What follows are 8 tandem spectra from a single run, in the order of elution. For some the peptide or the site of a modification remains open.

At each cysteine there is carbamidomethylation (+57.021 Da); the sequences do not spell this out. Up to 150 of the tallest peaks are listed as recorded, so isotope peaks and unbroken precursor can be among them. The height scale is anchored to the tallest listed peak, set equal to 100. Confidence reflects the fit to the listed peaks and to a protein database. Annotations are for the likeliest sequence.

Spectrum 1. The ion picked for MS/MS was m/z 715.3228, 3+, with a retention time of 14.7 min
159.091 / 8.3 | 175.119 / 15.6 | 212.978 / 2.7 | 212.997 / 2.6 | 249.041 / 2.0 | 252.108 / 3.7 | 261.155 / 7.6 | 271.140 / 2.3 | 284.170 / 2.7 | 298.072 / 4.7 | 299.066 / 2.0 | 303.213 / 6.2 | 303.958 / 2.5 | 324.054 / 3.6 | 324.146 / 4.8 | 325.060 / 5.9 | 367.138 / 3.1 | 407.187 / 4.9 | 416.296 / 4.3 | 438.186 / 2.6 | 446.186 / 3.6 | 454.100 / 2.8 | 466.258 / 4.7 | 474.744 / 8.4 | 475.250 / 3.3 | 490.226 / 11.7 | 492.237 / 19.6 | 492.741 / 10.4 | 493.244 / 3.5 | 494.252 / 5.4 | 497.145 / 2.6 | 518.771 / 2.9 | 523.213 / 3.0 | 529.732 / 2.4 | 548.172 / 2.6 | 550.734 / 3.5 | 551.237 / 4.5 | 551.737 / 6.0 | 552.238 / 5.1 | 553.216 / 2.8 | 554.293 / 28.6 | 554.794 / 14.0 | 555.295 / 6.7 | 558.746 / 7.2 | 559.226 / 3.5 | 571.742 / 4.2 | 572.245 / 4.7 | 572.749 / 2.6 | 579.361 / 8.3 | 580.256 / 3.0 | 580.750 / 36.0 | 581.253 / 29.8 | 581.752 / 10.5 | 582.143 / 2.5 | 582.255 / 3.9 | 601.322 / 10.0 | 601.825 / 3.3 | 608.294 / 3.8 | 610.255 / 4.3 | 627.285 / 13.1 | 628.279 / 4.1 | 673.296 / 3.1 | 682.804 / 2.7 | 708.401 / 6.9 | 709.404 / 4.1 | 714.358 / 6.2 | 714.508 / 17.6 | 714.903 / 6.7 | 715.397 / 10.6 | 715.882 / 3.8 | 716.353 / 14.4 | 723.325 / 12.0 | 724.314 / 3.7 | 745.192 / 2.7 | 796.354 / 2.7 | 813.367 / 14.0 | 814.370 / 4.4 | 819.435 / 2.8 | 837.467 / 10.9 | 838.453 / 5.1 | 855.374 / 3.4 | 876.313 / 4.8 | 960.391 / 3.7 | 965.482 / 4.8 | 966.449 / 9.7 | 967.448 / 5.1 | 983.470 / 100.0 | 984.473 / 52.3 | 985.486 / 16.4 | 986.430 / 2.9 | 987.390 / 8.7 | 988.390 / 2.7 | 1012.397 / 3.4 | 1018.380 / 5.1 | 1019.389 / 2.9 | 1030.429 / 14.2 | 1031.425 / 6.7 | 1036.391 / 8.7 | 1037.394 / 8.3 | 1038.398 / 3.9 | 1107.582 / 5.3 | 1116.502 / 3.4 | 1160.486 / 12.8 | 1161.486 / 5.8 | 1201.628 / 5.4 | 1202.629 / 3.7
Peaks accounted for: none
Putative IDs: no peptide assigned

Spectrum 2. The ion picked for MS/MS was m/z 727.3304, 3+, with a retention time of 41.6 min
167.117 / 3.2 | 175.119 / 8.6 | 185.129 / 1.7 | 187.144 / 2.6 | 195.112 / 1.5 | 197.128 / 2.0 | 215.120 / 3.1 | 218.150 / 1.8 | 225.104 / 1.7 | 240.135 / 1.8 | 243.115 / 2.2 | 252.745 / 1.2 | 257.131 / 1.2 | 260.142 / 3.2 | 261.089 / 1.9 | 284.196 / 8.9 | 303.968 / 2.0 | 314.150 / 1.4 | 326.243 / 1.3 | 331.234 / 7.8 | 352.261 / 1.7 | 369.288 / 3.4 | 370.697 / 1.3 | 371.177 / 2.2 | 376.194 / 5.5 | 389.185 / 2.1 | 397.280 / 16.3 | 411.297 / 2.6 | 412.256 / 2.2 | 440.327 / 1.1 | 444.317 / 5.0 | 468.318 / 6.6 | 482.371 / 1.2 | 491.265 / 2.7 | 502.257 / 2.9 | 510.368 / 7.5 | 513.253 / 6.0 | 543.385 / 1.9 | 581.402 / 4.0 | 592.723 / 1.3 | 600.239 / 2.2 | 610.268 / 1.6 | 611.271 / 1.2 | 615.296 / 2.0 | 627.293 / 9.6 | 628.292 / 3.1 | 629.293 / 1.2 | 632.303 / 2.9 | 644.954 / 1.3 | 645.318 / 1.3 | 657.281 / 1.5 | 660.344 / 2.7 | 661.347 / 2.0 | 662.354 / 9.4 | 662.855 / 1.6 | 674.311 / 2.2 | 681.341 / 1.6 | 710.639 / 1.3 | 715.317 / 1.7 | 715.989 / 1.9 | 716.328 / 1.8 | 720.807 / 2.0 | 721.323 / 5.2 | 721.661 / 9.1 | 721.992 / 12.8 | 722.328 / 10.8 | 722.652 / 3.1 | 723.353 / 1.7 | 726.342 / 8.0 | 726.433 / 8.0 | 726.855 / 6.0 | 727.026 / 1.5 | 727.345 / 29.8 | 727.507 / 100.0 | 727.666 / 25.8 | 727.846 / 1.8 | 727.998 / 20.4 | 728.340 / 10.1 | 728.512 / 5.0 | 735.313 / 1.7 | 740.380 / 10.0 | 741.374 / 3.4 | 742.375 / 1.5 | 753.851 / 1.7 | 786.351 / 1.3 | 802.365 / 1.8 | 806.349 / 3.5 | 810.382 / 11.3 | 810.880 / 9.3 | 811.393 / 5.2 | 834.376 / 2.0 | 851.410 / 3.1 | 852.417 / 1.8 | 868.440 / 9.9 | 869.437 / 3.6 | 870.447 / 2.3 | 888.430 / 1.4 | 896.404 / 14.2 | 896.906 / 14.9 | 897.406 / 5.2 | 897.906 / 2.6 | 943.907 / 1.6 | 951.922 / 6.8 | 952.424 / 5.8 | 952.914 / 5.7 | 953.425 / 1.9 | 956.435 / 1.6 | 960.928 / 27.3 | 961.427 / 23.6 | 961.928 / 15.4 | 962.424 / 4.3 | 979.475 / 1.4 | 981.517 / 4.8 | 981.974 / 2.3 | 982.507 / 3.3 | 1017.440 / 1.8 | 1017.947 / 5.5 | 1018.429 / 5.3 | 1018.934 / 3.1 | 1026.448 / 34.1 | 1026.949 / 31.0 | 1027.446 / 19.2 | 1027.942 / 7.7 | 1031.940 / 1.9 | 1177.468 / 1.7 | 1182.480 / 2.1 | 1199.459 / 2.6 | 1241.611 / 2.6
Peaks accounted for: [(175.119, "y1"), (376.194, "y3"), (513.253, "y4"), (257.131, "y4++"), (627.293, "y5"), (314.150, "y5++"), (740.380, "y6"), (370.697, "y6++"), (868.440, "y7"), (981.517, "y8"), (491.265, "y8++"), (632.303, "y10++"), (810.382, "y13++"), (896.404, "y15++"), (960.928, "y16++"), (1026.448, "y17++"), (260.142, "b2"), (389.185, "b3"), (674.311, "b6"), (1199.459, "b10"), (600.239, "b10++"), (720.807, "b12++"), (834.376, "b14++"), (610.268, "y5-NH3"), (723.353, "y6-NH3"), (851.410, "y7-NH3"), (951.922, "y16-H2O++"), (1017.440, "y17-H2O++"), (1017.947, "y17-NH3++"), (243.115, "b2-NH3"), (371.177, "b3-H2O"), (721.323, "prec-H2O+++"), (721.661, "prec-NH3+++"), (261.089, "int(ME)"), (611.271, "y5-NH3 M+1"), (628.292, "y5 M+1"), (629.293, "y5 M+2"), (721.992, "prec-NH3+++ M+1"), (722.328, "prec-NH3+++ M+2"), (810.880, "y13++ M+1"), (852.417, "y7-NH3 M+1"), (869.437, "y7 M+1"), (870.447, "y7 M+2"), (896.906, "y15++ M+1"), (897.406, "y15++ M+2"), (897.906, "y15++ M+3"), (952.424, "y16-H2O++ M+1"), (961.427, "y16++ M+1"), (961.928, "y16++ M+2"), (962.424, "y16++ M+3"), (1026.949, "y17++ M+1"), (1027.446, "y17++ M+2"), (1027.942, "y17++ M+3")]
Putative IDs:
- KMEGDLNEMEIQLNHSNR and a sodium ion in place of a proton (+21.982 Da), position not fixed by the fragments (good, 90%)

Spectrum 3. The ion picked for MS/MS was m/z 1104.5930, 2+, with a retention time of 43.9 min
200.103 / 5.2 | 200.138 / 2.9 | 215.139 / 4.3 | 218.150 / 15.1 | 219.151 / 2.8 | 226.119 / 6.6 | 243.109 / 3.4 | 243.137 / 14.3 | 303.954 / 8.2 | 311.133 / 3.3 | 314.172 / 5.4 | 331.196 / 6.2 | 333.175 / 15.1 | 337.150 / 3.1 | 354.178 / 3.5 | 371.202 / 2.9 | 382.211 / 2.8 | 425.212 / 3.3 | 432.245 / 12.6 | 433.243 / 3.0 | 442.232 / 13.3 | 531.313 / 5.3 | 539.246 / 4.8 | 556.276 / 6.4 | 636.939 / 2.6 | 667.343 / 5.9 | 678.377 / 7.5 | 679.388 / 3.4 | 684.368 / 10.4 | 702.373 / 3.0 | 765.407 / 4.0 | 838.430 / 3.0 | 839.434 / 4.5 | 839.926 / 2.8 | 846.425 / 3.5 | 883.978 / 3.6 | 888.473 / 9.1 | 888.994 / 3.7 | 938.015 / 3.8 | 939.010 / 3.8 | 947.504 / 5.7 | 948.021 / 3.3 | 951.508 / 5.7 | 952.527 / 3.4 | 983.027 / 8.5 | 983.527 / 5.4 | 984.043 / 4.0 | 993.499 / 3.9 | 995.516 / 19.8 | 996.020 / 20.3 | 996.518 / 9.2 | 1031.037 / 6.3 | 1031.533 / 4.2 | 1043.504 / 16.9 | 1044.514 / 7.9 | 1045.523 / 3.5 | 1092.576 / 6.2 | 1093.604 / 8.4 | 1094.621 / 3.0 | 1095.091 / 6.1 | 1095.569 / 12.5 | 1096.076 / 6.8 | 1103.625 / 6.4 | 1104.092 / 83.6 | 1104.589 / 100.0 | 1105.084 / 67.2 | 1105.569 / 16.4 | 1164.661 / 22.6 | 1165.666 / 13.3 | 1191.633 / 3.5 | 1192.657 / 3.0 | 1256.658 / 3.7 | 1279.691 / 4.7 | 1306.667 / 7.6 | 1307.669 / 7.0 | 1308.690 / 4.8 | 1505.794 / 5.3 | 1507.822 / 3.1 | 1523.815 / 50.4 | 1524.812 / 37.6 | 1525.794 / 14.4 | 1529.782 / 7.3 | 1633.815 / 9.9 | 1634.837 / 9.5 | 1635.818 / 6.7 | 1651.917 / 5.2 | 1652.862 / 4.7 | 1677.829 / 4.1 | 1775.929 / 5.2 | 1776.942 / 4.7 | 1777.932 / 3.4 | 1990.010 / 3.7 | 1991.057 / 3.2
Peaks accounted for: none
Putative IDs: none found

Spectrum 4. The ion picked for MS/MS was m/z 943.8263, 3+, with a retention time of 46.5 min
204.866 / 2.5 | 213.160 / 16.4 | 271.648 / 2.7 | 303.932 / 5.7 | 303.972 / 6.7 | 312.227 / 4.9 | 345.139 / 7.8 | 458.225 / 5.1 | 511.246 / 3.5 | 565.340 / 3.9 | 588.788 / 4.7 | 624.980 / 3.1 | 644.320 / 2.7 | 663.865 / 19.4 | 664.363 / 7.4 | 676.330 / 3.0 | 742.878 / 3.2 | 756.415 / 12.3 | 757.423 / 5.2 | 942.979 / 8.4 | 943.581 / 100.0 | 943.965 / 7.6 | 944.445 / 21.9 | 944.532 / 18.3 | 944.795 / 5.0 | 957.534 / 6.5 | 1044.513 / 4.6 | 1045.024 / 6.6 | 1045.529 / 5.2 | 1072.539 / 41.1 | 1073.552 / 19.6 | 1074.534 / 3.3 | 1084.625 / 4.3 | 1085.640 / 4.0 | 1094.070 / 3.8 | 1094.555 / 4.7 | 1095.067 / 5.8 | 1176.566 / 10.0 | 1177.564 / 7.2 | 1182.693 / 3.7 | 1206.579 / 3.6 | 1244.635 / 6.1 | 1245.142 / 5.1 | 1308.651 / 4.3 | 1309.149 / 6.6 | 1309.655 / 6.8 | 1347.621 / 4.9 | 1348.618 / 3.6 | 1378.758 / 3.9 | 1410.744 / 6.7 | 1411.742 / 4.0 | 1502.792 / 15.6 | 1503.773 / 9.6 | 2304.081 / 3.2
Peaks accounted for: [(957.534, "y7"), (1182.693, "y9"), (1410.744, "y12"), (1044.513, "y17++"), (1094.070, "y18++"), (1308.651, "y23++"), (213.160, "b2"), (1045.024, "b20-NH3++"), (1094.555, "b21-NH3++"), (1045.529, "b20-NH3++ M+1"), (1309.149, "y23++ M+1"), (1309.655, "y23++ M+2"), (1411.742, "y12 M+1")]
Putative IDs:
- LVEGGSVVFECQIGGNPKPHVYWKK with an M+1 precursor (fair, 70%)
- LVEGGSVVFECQ[Deamidated]IGGNPKPHVYWKK (speculative, 15%)
- none of these (speculative, 15%)

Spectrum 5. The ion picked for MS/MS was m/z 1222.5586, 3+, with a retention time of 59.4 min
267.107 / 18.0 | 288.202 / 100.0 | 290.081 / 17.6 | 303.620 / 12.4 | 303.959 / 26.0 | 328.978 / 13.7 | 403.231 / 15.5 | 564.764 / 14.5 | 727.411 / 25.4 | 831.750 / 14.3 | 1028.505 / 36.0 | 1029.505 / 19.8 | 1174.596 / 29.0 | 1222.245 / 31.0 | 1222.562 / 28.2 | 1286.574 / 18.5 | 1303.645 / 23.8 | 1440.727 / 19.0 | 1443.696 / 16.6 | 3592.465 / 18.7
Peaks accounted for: [(288.202, "y2"), (403.231, "y3"), (727.411, "y6"), (1174.596, "y11"), (1303.645, "y12"), (1440.727, "y13"), (290.081, "b2"), (1286.574, "b10"), (267.107, "int(HE)")]
Putative IDs:
- CEVTYKDKFDSCSFDLEVHESTGTTPNIDIR with an M+2 precursor (good, 90%)
Theoretical neutral mass: 3662.6505 Da
Residues whose order the peaks leave open: C1-E2, V3-D10, S11-V18, S21-T25, P26-I28, I30-R31

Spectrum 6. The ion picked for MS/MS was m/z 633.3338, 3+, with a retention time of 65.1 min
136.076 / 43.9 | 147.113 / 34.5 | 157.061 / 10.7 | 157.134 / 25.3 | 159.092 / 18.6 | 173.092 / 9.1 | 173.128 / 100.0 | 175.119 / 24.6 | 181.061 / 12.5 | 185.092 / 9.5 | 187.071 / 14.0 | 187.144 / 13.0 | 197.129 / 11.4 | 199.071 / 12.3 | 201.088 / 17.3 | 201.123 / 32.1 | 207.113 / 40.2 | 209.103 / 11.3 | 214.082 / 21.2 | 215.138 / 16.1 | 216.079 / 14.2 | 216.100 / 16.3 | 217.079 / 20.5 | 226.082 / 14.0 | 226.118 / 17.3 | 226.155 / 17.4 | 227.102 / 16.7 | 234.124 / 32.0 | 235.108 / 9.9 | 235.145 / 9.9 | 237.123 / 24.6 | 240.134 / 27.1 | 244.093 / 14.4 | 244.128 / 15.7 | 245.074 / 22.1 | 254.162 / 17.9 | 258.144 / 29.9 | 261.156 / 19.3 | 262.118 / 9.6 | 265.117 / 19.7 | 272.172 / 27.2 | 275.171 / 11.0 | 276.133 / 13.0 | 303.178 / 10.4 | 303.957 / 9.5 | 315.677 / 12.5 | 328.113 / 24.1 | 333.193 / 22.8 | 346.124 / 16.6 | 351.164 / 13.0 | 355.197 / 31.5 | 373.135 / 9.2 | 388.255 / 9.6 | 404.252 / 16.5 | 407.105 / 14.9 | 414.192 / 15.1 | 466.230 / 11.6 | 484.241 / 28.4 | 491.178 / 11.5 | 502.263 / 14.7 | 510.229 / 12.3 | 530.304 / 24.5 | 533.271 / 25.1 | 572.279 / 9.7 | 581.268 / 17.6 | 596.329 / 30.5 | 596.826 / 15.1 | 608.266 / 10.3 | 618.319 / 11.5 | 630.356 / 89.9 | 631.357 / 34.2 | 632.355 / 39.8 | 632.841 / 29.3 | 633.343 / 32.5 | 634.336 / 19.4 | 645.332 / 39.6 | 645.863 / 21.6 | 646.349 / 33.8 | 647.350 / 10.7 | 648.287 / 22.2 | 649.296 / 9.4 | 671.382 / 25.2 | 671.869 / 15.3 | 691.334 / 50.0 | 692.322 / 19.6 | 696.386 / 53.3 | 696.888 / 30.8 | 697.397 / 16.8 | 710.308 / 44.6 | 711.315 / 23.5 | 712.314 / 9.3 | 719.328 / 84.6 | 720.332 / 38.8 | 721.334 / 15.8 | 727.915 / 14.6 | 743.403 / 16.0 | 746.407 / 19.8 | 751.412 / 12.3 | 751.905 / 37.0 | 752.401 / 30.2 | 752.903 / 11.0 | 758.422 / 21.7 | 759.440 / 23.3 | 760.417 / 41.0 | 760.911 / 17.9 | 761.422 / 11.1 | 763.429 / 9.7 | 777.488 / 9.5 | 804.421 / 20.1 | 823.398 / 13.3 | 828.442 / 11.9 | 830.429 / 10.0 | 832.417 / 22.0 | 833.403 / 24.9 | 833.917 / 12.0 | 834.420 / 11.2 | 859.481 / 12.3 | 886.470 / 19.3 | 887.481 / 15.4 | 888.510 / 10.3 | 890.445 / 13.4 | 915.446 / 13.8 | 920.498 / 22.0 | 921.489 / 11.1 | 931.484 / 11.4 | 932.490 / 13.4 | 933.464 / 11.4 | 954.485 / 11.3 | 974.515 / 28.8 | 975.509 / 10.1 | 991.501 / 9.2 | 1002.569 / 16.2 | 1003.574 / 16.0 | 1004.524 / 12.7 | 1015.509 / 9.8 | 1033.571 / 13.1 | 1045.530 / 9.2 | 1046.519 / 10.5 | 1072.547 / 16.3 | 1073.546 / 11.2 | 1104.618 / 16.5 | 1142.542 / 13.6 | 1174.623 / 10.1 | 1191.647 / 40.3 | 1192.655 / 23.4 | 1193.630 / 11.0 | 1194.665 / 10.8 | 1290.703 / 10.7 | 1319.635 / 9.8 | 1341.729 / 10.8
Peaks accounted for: [(147.113, "y1"), (261.156, "y2"), (920.498, "y7"), (1033.571, "y8"), (1104.618, "y9"), (1191.647, "y10"), (596.329, "y10++"), (1290.703, "y11"), (645.863, "y11++"), (696.386, "y12++"), (760.417, "y13++"), (608.266, "b6"), (244.128, "y2-NH3"), (1174.623, "y10-NH3"), (751.412, "y13-H2O++"), (751.905, "y13-NH3++"), (214.082, "b3-H2O"), (596.826, "y10++ M+1"), (696.888, "y12++ M+1"), (752.401, "y13-NH3++ M+1"), (752.903, "y13-NH3++ M+2"), (1192.655, "y10 M+1")]
Putative IDs:
- GSSFQTVSALFRENLNK (good, 90%)
Theoretical neutral mass: 1896.9694 Da
Residues whose order the peaks leave open: G1-F4, F11-L15

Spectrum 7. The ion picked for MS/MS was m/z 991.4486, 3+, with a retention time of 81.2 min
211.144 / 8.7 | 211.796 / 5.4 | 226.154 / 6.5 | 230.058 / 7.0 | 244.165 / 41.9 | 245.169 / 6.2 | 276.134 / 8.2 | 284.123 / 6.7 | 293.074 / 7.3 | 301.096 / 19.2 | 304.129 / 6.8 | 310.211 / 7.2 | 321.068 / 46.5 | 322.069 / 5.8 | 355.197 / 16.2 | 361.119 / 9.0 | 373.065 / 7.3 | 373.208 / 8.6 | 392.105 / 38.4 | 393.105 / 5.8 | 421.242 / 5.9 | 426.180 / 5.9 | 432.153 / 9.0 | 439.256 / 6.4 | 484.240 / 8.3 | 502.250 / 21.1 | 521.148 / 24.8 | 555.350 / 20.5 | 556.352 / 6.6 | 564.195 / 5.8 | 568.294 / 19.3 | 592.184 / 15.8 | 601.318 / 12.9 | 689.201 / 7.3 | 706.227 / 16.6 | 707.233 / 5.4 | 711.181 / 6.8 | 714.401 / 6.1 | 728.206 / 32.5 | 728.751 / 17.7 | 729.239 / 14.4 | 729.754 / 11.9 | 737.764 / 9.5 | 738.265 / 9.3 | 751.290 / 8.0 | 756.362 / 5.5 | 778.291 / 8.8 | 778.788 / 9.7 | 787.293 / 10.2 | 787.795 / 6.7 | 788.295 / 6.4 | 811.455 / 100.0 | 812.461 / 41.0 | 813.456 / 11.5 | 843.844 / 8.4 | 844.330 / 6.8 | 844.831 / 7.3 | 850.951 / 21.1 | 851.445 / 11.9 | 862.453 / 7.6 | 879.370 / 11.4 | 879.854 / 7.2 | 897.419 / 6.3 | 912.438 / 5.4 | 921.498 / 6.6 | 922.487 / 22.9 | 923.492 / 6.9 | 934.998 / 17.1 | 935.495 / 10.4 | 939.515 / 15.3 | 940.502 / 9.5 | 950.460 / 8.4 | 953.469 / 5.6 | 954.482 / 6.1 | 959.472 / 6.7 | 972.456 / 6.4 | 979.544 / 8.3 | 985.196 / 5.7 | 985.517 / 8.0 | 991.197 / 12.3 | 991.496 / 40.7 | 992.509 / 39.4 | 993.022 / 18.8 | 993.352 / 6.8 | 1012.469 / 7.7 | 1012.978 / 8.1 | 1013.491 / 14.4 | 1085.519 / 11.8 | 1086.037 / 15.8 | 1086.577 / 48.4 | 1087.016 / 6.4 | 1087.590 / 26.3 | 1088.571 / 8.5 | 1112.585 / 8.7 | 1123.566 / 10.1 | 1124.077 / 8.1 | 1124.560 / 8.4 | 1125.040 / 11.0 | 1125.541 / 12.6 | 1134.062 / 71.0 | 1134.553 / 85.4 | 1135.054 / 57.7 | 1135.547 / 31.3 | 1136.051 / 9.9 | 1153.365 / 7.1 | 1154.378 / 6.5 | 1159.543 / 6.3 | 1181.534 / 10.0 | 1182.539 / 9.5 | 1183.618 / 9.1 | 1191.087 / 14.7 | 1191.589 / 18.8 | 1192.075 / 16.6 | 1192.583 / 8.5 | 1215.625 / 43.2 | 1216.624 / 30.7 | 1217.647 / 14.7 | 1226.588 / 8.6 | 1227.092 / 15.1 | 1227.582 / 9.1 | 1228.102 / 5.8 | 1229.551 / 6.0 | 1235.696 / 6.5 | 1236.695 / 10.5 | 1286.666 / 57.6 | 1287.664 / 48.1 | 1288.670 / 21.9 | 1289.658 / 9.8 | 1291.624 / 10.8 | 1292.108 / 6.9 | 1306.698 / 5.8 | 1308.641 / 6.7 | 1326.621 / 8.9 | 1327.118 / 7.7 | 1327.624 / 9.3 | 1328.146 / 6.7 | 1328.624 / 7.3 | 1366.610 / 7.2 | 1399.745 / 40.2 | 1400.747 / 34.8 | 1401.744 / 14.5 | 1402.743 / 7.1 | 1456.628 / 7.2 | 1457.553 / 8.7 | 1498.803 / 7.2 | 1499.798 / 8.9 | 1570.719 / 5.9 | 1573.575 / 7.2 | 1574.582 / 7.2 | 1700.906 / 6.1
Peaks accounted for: none
Putative IDs: unidentified

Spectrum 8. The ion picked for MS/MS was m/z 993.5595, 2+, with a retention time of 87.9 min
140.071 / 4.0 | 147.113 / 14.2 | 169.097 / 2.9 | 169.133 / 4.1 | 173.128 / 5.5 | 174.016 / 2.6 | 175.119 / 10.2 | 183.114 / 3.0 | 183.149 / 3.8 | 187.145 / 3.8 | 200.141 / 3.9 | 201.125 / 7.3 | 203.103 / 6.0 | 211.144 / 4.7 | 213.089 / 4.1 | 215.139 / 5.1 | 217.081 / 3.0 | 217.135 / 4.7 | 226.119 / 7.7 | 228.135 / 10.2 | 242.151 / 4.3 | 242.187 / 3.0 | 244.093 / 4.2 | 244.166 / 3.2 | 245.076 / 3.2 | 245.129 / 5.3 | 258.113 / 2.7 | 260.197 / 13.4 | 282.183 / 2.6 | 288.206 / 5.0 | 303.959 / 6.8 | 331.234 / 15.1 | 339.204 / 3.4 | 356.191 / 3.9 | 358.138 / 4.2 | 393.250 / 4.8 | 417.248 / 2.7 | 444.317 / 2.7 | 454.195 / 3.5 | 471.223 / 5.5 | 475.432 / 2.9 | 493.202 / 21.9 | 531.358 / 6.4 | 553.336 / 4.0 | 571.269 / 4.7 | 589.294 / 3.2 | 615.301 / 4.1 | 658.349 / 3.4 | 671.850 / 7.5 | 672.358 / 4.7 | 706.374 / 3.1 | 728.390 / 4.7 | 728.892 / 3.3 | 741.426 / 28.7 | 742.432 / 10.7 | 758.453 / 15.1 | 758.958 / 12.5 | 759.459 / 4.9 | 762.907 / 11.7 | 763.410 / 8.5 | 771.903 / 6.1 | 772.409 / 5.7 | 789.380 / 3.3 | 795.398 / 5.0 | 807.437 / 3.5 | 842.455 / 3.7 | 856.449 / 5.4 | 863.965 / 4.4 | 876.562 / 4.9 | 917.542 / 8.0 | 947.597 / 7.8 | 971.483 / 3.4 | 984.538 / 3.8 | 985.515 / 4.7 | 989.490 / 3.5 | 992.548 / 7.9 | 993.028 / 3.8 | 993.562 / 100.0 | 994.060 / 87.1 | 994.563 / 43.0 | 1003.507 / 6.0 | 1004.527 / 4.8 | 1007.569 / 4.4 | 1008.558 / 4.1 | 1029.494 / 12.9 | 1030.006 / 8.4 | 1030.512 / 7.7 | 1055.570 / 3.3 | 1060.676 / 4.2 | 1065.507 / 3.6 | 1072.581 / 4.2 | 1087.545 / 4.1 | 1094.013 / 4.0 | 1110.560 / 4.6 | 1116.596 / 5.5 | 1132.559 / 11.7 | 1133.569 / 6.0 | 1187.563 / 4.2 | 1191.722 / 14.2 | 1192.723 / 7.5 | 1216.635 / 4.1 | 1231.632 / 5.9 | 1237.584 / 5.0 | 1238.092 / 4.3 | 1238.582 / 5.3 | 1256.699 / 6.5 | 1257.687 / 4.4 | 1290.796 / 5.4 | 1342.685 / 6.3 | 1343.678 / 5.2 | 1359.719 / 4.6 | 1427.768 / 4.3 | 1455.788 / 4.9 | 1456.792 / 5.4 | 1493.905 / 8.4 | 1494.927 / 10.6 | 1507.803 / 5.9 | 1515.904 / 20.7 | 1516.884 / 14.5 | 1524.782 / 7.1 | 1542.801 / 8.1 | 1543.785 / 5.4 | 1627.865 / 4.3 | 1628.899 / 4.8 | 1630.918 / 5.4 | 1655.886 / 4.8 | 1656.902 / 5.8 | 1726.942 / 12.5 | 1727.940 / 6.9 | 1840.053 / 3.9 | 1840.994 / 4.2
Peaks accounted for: none
Putative IDs: unknown

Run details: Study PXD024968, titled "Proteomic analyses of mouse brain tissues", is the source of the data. Organism: Mus musculus. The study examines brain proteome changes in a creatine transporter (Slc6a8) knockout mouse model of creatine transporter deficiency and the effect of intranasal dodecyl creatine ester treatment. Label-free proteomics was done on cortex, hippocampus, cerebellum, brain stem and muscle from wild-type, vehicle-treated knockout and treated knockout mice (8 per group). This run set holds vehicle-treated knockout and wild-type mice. Cleaved with trypsin. The peptide ions were fragmented by HCD; the mass spectrometer was Q Exactive HF.